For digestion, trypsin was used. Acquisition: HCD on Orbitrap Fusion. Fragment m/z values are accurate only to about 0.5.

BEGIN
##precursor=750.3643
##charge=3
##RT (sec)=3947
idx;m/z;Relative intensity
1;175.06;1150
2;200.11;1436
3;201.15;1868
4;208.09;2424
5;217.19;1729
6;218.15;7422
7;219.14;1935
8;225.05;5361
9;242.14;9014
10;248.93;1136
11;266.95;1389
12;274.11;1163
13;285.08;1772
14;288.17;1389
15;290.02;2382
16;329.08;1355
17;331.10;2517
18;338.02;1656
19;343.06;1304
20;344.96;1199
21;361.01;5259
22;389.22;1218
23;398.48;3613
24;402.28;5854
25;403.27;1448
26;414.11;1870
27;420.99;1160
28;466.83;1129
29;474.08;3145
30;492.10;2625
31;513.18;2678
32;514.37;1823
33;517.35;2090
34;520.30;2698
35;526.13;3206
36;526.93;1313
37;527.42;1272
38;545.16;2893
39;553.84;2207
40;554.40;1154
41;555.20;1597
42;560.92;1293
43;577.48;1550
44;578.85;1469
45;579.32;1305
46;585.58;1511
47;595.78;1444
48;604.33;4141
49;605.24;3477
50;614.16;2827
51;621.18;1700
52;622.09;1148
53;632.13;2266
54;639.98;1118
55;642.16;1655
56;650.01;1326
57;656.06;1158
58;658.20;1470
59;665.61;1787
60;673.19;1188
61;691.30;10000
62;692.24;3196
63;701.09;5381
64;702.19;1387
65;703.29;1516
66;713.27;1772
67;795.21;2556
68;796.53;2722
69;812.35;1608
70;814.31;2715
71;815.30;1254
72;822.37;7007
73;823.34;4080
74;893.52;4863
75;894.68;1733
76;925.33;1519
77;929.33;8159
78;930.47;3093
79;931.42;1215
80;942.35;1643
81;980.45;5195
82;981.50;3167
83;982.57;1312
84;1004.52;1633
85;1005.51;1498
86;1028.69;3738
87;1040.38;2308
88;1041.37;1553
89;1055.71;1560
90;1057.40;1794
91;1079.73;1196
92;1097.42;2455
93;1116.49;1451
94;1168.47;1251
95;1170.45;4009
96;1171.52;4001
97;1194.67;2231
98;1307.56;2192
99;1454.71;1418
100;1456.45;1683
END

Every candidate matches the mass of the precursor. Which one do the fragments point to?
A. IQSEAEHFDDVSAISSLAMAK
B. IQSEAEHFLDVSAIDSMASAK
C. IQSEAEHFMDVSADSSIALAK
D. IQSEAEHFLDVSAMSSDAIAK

Candidate D. Ion matches (b and y): 15 for A, 19 for B, 15 for C and 25 for D.

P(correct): 0.99
Marked peaks:
- 218.15: y2
- 331.10: y3
- 402.28: y4
- 517.35: y5
- 604.33: y6
- 691.30: y7
- 822.37: y8
- 893.52: y9
- 980.45: y10
- 1194.67: y12
- 1307.56: y13
- 1454.71: y14
- 796.53: y15++
- 1004.52: y19++
- 242.14: b2
- 329.08: b3
- 658.20: b6
- 398.48: b7++
- 942.35: b8
- 1170.45: b10
- 200.11: y2-H2O
- 201.15: y2-NH3
- 403.27: y4 isotope
- 692.24: y7 isotope
- 894.68: y9 isotope
- 981.50: y10 isotope